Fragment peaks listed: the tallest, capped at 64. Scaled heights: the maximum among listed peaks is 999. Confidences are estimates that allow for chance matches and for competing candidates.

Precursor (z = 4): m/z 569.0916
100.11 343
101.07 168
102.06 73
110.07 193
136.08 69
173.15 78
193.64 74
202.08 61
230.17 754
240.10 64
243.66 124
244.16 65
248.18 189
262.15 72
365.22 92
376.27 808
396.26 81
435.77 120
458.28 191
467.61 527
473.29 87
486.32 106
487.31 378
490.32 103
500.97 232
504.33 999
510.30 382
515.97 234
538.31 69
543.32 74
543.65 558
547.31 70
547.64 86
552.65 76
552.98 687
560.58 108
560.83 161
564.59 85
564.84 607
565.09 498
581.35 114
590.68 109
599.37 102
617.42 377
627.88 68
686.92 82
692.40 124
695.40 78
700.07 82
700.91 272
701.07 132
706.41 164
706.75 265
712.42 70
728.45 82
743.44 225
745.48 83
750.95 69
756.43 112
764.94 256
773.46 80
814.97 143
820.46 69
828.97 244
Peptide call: [TMT6plex]-RLTEQK[TMT6plex]GEQQIQK[TMT6plex], 99%
Modifications: a TMT 6/10/11-plex tag on the N-terminus, a TMT 6/10/11-plex tag on K6 and a TMT 6/10/11-plex tag on K13
Chemical formula: C90[13C]12H176N25[15N]3O29
Calculated mass: 2272.3472 Da
Error: -4.3 ppm
Matched intensity: 63%
Measured neutral mass: 2272.337 Da
Order taken from the database: L2-E4, Q5-E8
Fragment assignments: 376.27 is y_1 | 504.33 is y_2 | 617.42 is y_3 | 745.48 is y_4 | 193.64 is b_1^2 | 365.22 is b_4^2 | 700.91 is b_8^2 | 467.61 is b_8^3 | 764.94 is b_9^2 | 510.30 is b_9^3 | 828.97 is b_10^2 | 552.98 is b_10^3 | 590.68 is b_11^3 | 486.32 is y_2-H2O | 487.31 is y_2-NH3 | 244.16 is y_2-NH3^2 | 728.45 is y_4-NH3 | 712.42 is b_4-NH3 | 599.37 is b_6-NH3^2 | 627.88 is b_7-NH3^2 | 692.40 is b_8-NH3^2 | 756.43 is b_9-NH3^2 | 820.46 is b_10-NH3^2 | 564.59 is precursor-H2O^4 | 564.84 is precursor-NH3^4 | 101.07 is Q immonium | 102.06 is E immonium | 230.17 is whole tag | 565.09 is precursor-NH3^4+i

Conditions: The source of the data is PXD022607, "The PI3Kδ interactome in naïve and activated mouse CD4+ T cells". Biological source: Mus musculus. Protein digestion was performed with trypsin. Spectra were acquired by HCD fragmentation; the instrument was Q Exactive Plus.